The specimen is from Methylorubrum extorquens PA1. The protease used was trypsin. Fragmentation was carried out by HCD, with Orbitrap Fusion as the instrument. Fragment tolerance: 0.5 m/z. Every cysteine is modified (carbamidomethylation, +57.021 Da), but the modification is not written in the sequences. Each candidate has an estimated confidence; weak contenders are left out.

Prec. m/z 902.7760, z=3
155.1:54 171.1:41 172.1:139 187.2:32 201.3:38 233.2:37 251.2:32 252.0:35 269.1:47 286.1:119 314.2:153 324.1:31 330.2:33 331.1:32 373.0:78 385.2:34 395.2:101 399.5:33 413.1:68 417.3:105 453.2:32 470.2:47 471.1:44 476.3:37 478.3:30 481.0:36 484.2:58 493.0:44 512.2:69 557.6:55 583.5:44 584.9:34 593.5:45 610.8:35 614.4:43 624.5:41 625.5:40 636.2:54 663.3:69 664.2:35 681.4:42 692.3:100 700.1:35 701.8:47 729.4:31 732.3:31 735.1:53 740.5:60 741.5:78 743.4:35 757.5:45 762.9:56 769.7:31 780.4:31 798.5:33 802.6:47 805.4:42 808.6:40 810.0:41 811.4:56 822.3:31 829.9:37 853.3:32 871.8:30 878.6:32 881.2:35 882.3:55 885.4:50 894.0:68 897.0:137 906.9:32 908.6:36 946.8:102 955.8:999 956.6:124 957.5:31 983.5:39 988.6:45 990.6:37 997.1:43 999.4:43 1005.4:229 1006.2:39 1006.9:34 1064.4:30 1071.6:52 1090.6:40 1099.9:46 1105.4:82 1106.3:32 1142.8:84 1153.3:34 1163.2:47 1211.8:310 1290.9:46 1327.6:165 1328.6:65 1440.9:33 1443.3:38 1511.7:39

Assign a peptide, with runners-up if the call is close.
1. NGNPDTVVPGLMALGEAACVSVHGANR [high]

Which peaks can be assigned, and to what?
y(19)++ 955.8
y(20)++ 1005.4
y(13) 1327.6
b(2) 172.1
p-H2O+++ 897.0
b(3) 286.1
y(4) 417.3
y(19)-H2O++ or y(19)-NH3++ 946.8
y(22)++ 1105.4
y(13) isotope 1328.6
y(7) 740.5
y(9) 999.4
y(15) 1511.7
y(18)++ 906.9
y(17)++ 878.6
b(8)-NH3 780.4